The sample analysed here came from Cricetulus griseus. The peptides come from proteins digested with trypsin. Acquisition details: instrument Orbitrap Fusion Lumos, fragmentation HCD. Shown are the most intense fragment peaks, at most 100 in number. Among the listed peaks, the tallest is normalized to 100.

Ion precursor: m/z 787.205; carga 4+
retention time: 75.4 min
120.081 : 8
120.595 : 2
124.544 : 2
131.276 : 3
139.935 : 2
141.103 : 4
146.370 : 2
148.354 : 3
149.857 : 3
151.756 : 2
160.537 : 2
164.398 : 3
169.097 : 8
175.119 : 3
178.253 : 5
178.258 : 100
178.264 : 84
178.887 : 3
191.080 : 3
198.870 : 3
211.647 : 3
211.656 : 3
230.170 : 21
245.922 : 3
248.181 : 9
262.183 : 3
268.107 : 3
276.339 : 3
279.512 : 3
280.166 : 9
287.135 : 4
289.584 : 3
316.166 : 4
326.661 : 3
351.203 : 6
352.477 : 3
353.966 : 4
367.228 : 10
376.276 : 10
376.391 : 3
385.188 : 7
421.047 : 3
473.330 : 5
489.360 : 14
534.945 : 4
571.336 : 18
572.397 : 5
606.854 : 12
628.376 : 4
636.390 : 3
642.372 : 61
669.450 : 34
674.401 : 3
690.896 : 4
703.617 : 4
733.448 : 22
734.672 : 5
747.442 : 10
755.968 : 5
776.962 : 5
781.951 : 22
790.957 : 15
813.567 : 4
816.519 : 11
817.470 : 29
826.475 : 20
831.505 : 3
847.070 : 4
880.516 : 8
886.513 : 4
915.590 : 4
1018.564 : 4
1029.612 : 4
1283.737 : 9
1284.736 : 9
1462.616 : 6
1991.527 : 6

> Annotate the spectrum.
{"Imm-F": 120.08, "intact tag": 230.17, "int PAF": 316.17, "y4++": 367.23, "y1+": 376.28, "y2+": 489.36, "b7++": 571.34, "y3-CH4SO+": 572.40, "b8++": 606.85, "y3+": 636.39, "b9++": 642.37, "y4-CH4SO+": 669.45, "b10++": 690.90, "y4+": 733.45, "b11++": 747.44, "b12-H2O++": 781.95, "b12++": 790.96, "y5-CH4SO+": 816.52, "b13-H2O++": 817.47, "b13++": 826.48, "y5+": 880.52, "y6-CH4SO+": 915.59, "b17-H2O++": 1018.56, "b9+": 1283.74, "b9+ isotope": 1284.74}

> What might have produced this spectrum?
[TMT6plex]-VGK[TMT6plex]GEPDAAPLSAPAFSLVFPM[Oxidation]LK[TMT6plex] (confidence 0.99)